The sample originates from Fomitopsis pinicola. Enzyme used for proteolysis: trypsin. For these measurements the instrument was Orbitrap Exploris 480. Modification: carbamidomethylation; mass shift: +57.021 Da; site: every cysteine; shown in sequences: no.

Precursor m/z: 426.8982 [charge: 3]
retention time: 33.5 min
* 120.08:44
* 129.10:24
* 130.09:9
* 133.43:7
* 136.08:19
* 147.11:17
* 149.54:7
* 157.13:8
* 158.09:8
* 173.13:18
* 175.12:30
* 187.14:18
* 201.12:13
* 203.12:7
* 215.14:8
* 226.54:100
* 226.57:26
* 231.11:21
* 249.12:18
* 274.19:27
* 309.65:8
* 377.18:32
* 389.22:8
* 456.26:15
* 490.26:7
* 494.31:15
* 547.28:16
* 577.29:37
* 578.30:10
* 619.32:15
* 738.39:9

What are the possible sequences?
GRLEYISADVR
Estimated confidence: high, 99%
Not ruled out: none

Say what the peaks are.
- immonium Y, 136.08
- y1-NH3, 158.09
- y1, 175.12
- y2, 274.19
- y3, 389.22
- b4, 456.26
- y5, 547.28
- b5, 619.32

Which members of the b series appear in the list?
b4 and b5.

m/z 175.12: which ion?
Ion: y1. m/z: 175.12. Corresponds to the last residue (R), charge 1+.

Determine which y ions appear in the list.
y1, y2, y3 and y5.

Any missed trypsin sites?
It contains 1, located after R2.